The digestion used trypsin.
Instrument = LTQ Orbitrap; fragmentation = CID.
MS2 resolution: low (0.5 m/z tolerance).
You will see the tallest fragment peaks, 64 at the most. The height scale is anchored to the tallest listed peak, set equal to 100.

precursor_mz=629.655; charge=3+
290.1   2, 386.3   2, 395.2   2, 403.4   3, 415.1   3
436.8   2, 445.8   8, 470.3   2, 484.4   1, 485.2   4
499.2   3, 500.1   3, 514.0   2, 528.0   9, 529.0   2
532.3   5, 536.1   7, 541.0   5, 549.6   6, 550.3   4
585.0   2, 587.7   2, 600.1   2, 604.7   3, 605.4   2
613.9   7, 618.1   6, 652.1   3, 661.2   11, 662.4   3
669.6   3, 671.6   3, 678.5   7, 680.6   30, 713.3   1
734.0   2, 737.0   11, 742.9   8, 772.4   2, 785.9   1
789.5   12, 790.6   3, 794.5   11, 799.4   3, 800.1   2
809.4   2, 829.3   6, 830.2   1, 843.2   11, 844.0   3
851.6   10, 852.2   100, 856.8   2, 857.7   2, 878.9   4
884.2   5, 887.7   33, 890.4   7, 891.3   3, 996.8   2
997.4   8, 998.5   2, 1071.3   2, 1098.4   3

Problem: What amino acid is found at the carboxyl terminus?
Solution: Residue: arginine (R).

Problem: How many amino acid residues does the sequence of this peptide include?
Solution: Its length is 17 residues.

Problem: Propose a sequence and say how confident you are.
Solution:
1. IADDLGKGNITQEELDR 99%

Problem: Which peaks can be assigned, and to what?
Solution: 852.2 is y15++, 887.7 is y16++, 680.6 is y12++, 789.5 is y6, 794.5 is y14++, 737.0 is y13++, 843.2 is y15-H2O++ or y15-NH3++, 661.2 is y5, 528.0 is b5, 742.9 is b14++, 997.4 is b10, 890.4 is y7, 678.5 is b13++, 613.9 is b12++, 532.3 is y4, 884.2 is b9, 499.2 is b10++, 1098.4 is b11, 790.6 is y6 iso1, 799.4 is b15++, 415.1 is b4, 891.3 is y7 iso1, 587.7 is y10++, 856.8 is b16++, 529.0 is b5 iso1, 998.5 is b10 iso1

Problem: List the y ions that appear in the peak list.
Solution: y4, y5, y6, y7, y10, y12, y13, y14, y15 and y16.

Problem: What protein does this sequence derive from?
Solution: Peptidase M16 domain protein (Amuc_0576, B2UPD6), residues 822 to 838.

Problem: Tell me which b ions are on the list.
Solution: b4, b5, b9, b10, b11, b12, b13, b14, b15 and b16.